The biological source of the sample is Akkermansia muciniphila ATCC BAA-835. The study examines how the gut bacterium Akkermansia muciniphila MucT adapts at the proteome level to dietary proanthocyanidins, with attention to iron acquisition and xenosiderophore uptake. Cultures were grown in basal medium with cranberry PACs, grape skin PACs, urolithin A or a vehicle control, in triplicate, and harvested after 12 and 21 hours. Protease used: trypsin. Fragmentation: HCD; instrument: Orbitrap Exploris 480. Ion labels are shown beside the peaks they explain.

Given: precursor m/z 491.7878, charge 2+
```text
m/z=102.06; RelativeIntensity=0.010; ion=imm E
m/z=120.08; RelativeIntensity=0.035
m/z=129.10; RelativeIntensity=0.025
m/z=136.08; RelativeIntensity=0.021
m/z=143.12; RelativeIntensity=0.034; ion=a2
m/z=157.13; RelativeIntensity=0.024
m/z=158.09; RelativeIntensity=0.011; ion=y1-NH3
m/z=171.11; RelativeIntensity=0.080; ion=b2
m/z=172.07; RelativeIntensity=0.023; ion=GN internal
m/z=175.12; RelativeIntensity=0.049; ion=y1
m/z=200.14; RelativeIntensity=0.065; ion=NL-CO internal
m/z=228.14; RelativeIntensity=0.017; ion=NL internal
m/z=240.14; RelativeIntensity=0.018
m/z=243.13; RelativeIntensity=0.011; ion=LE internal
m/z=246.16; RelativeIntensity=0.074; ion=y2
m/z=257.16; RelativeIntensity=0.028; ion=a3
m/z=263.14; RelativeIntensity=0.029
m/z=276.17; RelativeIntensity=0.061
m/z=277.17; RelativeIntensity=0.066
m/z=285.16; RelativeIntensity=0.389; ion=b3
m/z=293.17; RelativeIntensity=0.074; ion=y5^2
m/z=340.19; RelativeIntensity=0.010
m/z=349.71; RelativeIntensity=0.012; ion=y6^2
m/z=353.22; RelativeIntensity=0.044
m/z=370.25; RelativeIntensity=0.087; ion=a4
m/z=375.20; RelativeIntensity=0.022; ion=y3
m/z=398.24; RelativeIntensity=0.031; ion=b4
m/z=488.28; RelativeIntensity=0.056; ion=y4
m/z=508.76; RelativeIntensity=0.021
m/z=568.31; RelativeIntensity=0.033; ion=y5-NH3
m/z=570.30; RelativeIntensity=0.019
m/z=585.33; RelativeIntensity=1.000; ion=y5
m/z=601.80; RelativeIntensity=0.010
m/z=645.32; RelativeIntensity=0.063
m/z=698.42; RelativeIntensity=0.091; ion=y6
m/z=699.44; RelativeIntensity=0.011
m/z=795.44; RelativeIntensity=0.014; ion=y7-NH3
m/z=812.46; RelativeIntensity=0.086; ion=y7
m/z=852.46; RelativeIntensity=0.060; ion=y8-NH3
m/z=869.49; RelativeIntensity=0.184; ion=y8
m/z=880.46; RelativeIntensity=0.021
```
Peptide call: LGNLPLEAR (prob. 99%)
PTMs: none
Calculated mass: 981.5607 Da
Precursor error: +0.3 ppm
Intensity explained: 84%
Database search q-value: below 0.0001
Neutral mass: 981.561 Da
Order taken from the database: none